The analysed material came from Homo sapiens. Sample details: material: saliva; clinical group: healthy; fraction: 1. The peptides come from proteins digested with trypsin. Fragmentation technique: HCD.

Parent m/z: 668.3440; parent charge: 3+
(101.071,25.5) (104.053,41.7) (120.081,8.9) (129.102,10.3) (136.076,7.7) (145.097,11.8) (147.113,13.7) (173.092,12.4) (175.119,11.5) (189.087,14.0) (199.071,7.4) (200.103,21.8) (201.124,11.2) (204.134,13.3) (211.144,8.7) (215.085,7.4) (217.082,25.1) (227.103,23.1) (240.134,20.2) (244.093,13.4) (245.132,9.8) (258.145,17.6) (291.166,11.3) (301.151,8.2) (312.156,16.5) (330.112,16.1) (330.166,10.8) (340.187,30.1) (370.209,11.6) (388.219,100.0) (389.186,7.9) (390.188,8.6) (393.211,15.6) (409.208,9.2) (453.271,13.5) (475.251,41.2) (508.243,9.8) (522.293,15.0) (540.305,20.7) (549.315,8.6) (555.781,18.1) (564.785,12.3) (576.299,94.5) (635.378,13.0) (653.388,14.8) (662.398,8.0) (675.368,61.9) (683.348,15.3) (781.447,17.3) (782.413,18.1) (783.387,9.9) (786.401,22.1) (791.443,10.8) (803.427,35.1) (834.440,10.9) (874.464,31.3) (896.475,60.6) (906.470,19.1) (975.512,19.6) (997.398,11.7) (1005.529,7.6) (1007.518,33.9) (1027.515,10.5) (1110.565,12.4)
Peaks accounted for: 147.113: y1 +K; 204.134: y2 +G; 291.166: y3 +S; 388.219: y4 +P; 475.251: y5 +S; 576.299: y6 +T; 675.368: y7 +V; 803.427: y8 +Q; 874.464: y9 +A; 975.512: y10 +T; 211.144: b2 +IP; 340.187: b3 +E; 453.271: b4 +I; 540.305: b5 +S; 653.388: b6 +I; 781.447: b7 +Q; 896.475: b8 +D; 1027.515: b9 +M; 129.102: y1-18; 370.209: y4-18; 786.401: y8-17; 393.211: y8-18^2; 522.293: b5-18; 635.378: b6-18; 145.097: int TA-28; 173.092: int TA; 189.087: int TS; 200.103: int AQ; 201.124: int IS; 227.103: int PE; 244.093: int QD; 301.151: int TAQ; 312.156: int EIS-18; 330.166: int EIS; 101.071: immonium Q; 104.053: immonium M
Top hit: IPEISIQDMTAQVTSPSGK isolated at M+1 (confidence 90%)
Chemical formula: C85H144N22O31S | Monoisotopic mass: 2001.0089 Da | Explained intensity: 71% | Protein: Filamin-A (FLNA, P21333) | Location: 2166-2184 | Organism: Homo sapiens